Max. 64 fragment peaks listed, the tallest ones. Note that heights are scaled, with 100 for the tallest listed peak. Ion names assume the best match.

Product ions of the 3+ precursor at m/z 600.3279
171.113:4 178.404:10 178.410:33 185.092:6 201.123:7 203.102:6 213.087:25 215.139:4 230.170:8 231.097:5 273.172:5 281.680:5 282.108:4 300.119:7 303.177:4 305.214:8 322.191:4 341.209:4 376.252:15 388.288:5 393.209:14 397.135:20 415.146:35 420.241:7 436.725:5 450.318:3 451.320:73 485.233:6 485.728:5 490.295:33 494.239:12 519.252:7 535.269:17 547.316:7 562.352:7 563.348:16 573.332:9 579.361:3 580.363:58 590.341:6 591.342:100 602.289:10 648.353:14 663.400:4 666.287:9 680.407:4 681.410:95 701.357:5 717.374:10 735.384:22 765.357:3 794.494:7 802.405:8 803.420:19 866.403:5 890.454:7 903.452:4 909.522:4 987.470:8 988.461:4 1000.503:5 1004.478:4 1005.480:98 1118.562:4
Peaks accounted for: 451.320 y1 +K(tmtpro), 580.363 y2 +E, 681.410 y3 +T, 341.209 y3^2, 794.494 y4 +I, 909.522 y5 +D, 376.252 b1 +(tmtpro)-A, 490.295 b2 +N, 591.342 b3 +T, 803.420 b5 +PD, 890.454 b6 +S, 1005.480 b7 +D, 1118.562 b8 +I, 562.352 y2-H2O, 281.680 y2-H2O^2, 663.400 y3-H2O, 573.332 b3-H2O, 987.470 b7-H2O, 988.461 b7-NH3, 563.348 a3, 185.092 PD-CO internal, 203.102 TE-CO internal, 213.087 PD internal, 215.139 IT internal, 231.097 TE internal, 282.108 PDS-H2O internal, 300.119 PDS internal, 415.146 PDSD internal, 305.214 intact tag
Sequence: (tmtpro)-ANTPDSDITEK(tmtpro)
Estimated probability: 0.99
Mods: a TMTpro tag on the N-terminus and a TMTpro tag on K11; Elemental formula: C64[13C]14H129N15[15N]4O28; Precursor error: +0.7 ppm; Backbone bonds with an ion: 9 of 10; Source protein: SWI/SNF-related matrix-associated actin-dependent regulator of chromatin subfamily A containing DEAD/H box 1 (SMARCAD1, Q9H4L7); Residues the ladder does not order: P4-D5

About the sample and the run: Biological source: Homo sapiens. The sample: strain: HCT116; material: cell lysate; extract: soluble fraction after 48-58 °C heat gradient; multiplexed treatments: water control, O-acetyl-ADP-ribose, ADP-ribose, nicotinamide, NAD, AMP (1 mM each). The digest was prepared with trypsin. The mass spectrometer used was Orbitrap Fusion Lumos, with HCD as the fragmentation method.